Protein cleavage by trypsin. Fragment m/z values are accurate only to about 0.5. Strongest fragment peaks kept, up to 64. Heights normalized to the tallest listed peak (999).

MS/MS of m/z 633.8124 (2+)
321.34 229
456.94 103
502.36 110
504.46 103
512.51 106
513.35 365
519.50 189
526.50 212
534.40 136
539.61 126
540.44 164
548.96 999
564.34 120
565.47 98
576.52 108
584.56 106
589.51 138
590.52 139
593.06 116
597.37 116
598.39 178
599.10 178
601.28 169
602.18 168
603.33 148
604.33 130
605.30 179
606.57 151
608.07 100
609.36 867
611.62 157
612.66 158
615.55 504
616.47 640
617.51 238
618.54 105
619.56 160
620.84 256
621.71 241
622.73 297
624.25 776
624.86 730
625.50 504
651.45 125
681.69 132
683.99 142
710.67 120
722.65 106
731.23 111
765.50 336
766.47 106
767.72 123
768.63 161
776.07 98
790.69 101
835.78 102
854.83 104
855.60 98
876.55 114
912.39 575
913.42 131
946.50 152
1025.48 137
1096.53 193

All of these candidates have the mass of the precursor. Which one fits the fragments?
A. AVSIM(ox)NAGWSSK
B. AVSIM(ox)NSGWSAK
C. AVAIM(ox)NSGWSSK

C. The number of matched b and y ions is 6 for A, 4 for B and 14 for C.

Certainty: 99%
Ions assigned: y_3 321.34, y_8(2+) 456.94, b_5 502.36, y_9(2+) 513.35, y_10(2+) 548.96, y_5 564.34, b_6-18 or y_11(2+) 598.39, b_6 616.47, b_6 isotope 617.51, parent-18(2+) 624.86, y_6 651.45, y_7 765.50, y_7 isotope 766.47, y_8 912.39, y_8 isotope 913.42, b_9 946.50, y_9 1025.48, y_10 1096.53